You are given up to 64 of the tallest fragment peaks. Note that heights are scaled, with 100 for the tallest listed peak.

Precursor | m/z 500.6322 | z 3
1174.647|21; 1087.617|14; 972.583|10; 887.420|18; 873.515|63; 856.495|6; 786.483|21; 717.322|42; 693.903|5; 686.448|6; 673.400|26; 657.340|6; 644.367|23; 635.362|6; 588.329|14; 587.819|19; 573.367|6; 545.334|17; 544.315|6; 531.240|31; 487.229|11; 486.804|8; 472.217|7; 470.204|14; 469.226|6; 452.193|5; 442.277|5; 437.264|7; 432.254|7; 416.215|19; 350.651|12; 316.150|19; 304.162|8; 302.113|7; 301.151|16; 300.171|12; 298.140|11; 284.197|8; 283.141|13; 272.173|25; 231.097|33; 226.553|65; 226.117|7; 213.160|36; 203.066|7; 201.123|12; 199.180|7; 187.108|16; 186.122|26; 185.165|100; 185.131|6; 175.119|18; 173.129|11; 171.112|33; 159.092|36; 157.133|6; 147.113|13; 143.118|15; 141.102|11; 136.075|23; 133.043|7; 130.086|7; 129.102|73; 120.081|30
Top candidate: IVLSDVSLQLKER
P(correct): 99%
Other candidates: -
Modified residues: none; Chemical formula: C66H118N18O21; Bond coverage: 12 of 12; Residues whose order the peaks leave open: none
Annotation: y1 (175.119) | y2 (304.162) | y3 (432.254) | y4 (545.334) | y5 (673.400) | y6 (786.483) | y7 (873.515) | y7++ (437.264) | y8 (972.583) | y8++ (486.804) | y9 (1087.617) | y9++ (544.315) | y10 (1174.647) | y10++ (587.819) | y11++ (644.367) | y12++ (693.903) | b2 (213.160) | y7-NH3 (856.495) | y11-H2O++ (635.362) | a2 (185.165) | int(LSD-H2O) (298.140) | int(LSD) (316.150)

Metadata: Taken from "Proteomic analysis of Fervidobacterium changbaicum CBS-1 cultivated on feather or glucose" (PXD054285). Species: Fervidobacterium changbaicum. Experimental condition: strain: CBS-1; genome: CP026721. The proteins underwent trypsin digestion. The mass spectrometer used for acquisition was Orbitrap Exploris 480.